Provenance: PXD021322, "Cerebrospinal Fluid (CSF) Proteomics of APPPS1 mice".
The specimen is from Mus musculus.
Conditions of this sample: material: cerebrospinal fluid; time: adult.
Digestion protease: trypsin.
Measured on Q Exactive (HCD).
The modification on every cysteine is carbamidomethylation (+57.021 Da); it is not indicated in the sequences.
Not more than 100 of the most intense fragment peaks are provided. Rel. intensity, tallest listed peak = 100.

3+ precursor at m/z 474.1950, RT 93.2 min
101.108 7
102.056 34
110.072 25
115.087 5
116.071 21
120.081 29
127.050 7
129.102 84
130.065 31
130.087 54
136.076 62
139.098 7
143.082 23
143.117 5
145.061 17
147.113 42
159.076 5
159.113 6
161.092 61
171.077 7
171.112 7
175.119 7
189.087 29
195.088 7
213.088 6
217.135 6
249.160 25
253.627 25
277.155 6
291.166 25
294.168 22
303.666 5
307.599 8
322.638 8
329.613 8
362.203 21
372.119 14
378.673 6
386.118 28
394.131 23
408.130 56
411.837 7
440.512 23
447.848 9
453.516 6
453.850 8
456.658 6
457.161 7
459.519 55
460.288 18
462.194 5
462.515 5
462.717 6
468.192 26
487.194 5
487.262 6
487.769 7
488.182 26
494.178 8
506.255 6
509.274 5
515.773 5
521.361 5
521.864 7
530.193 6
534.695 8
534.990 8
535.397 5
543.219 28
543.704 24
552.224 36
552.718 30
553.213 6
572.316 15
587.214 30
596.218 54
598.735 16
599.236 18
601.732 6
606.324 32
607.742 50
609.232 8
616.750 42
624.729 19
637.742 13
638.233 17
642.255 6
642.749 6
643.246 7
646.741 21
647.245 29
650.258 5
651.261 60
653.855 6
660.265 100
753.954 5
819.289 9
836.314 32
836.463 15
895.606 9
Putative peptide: TSEGSWEPFASGK, carrying a calcium ion in place of two protons (+37.947 Da) at an undetermined site - probable, 90%
Protein match: Transthyretin (Ttr, P07309); Protein positions: 56-68; Neutral mass: 1419.563 Da
Ions assigned: y12²⁺ at 660.265, y1-H2O at 129.102, a2 at 161.092, y12-H2O²⁺ at 651.261, y1-NH3 at 130.087, y11-H2O²⁺ at 607.742, y11²⁺ at 616.750, y1 at 147.113, y10²⁺ at 552.224, imm(E) at 102.056, y6 at 606.324, imm(F) at 120.081, b2 at 189.087, y10-H2O²⁺ at 543.219, precursor-H2O³⁺ at 468.192, y3 at 291.166, y12³⁺ at 440.512, y4 at 362.203, b2-H2O at 171.077, imm(K) at 101.108, y6²⁺ at 303.666, y5 at 509.274